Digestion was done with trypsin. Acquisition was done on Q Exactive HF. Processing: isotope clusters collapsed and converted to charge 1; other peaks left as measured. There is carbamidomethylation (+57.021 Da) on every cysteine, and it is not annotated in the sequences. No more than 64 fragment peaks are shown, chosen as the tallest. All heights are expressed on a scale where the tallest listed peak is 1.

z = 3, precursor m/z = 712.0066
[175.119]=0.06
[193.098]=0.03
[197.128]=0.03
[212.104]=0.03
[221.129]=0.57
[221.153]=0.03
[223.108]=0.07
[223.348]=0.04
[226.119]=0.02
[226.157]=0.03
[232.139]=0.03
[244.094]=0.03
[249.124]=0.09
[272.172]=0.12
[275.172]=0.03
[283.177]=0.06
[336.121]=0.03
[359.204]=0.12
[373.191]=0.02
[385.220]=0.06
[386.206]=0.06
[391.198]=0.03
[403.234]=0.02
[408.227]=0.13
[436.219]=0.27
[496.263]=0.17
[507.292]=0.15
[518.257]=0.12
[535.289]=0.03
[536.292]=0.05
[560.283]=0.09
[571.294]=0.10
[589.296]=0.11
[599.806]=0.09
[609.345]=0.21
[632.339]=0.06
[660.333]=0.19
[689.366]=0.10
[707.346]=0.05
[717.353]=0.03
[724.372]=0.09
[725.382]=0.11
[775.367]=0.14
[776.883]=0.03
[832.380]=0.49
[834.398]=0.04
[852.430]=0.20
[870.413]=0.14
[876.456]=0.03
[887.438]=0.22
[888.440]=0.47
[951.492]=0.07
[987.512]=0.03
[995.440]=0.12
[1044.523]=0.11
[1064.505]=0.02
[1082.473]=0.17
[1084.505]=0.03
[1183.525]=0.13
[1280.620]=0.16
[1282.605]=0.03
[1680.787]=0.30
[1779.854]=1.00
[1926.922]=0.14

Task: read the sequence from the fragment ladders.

The precursor at m/z 712.0066 with charge 3+ has a neutral mass of 2132.998 Da.

y series | from C-terminus | start H2O + H+ (19.018):
y2 275.172: +256.154 = tentatively K + Q, order unknown
y3 403.234: +128.062 = Q
y4 518.257: +115.023 = D
y5 589.296: +71.039 = A
y6 660.333: +71.037 = A
y7 775.367: +115.034 = D
y8 832.380: +57.013 = G
y9 995.440: +163.060 = Y
y10 1082.473: +87.033 = S
y11 1183.525: +101.052 = T
y12 1282.605: +99.080 = V
What is left from the last y ion to MH+: 851.40 = a gap that this step does not resolve

Reading the b ions from the N-terminus, with a proton (1.007) as the start:
b 391.198: +390.191 = a gap that this step does not resolve
b 632.339: +241.141 = tentatively L/I + Q, order unknown
b 689.366: +57.027 = G
b 852.430: +163.064 = Y
b 951.492: +99.062 = V

So far the sequence reads <gap 390.191><gap 241.141>GYVTSYGDAADQ<gap 256.154>, with masses in place of the unread parts.

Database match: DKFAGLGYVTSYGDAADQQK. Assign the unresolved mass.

DKF accounts for the 390.191 gap (calc. 390.190).
AGL accounts for the 241.141 gap (calc. 241.143).
QK accounts for the 256.154 gap (calc. 256.154).
Total: 2133.001 Da calculated, 2132.998 Da from the precursor.

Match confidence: confident, 99%
Assignments:
- b4-NH3++, 223.108
- b2-H2O+, 226.119
- internal-GDA, 244.094
- y2+, 275.172
- internal-YGD, 336.121
- b3-H2O+, 373.191
- y3-H2O+, 385.220
- y3-NH3+, 386.206
- b3+, 391.198
- y3+, 403.234
- y4+, 518.257
- y5-H2O+, 571.294
- y5+, 589.296
- b6+, 632.339
- y6+, 660.333
- b7+, 689.366
- y7+, 775.367
- y8+, 832.380
- b8-H2O+, 834.398
- b8+, 852.430
- b9+, 951.492
- y9+, 995.440
- y10+, 1082.473
- y11+, 1183.525
- y12+, 1282.605